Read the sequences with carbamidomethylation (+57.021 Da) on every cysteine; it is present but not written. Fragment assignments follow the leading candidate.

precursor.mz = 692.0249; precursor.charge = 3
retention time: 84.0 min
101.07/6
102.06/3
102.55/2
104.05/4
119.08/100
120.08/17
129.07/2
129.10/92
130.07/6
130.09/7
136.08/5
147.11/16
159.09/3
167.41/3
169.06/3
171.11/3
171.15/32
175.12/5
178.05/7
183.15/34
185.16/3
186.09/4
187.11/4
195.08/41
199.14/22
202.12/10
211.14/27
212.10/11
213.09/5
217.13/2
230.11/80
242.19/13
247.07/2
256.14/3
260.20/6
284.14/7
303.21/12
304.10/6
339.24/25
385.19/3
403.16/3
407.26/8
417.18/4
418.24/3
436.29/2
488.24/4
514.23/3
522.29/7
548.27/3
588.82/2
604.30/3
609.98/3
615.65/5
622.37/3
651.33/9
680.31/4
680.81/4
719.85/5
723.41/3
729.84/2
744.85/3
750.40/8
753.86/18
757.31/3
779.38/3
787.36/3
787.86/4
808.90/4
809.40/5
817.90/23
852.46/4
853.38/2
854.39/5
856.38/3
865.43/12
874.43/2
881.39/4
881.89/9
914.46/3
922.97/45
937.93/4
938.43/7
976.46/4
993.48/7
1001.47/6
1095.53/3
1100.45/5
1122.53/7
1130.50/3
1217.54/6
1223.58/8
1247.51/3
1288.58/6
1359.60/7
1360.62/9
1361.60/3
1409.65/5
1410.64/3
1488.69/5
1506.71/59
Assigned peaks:
147.11  y(1)
260.20  y(2)
407.26  y(3)
522.29  y(4)
651.33  y(5)
750.40  y(6)
865.43  y(7)
993.48  y(8)
1122.53  y(9)
1223.58  y(10)
1409.65  y(11)
1506.71  y(12)
753.86  y(12) 2+
817.90  y(13) 2+
922.97  y(15) 2+
615.65  y(15) 3+
230.11  b(2)
129.10  y(1)-H2O
130.09  y(1)-NH3
242.19  y(2)-H2O
976.46  y(8)-NH3
488.24  y(8)-H2O 2+
1488.69  y(12)-H2O
744.85  y(12)-H2O 2+
808.90  y(13)-H2O 2+
809.40  y(13)-NH3 2+
914.46  y(15)-NH3 2+
212.10  b(2)-H2O
213.09  b(2)-NH3
202.12  a(2)
339.24  internal-PLK
385.19  internal-PWT
436.29  internal-PLKP
514.23  internal-PWTE
622.37  internal-PLKPW
723.41  internal-PLKPWT
757.31  internal-PWTEQD
101.07  Imm-Q
102.06  Imm-E
120.08  Imm-F
159.09  Imm-W
Best hit: TQPLKPWTEQDVEDFIK
ID confidence: 0.99
Modified residues: none
Calculated mass: 2073.0419 Da
Precursor error: +5.3 ppm
Explained intensity: 54%
Bonds covered: 14 of 16
Protein: Succinate dehydrogenase subunit 6, mitochondrial (AXG93_868s1560, A0A176VL72)
Protein positions: 38-54
Measured neutral mass: 2073.053 Da
Order not shown by the fragments: T1-Q2, P3-L4

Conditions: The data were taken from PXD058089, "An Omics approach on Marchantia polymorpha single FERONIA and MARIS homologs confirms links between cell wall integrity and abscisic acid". The sample is from Marchantia polymorpha. Experimental condition: run type: fraction series; material: thallus with rhizoids; pooled conditions: Tak-1, Tak-2, Mpfer-1, Mpmri-1; extract: strong cation exchange fractionation; fraction: SCX fraction 8. The peptides result from digestion with trypsin. Mass spectrometer Q Exactive Plus, fragmentation HCD.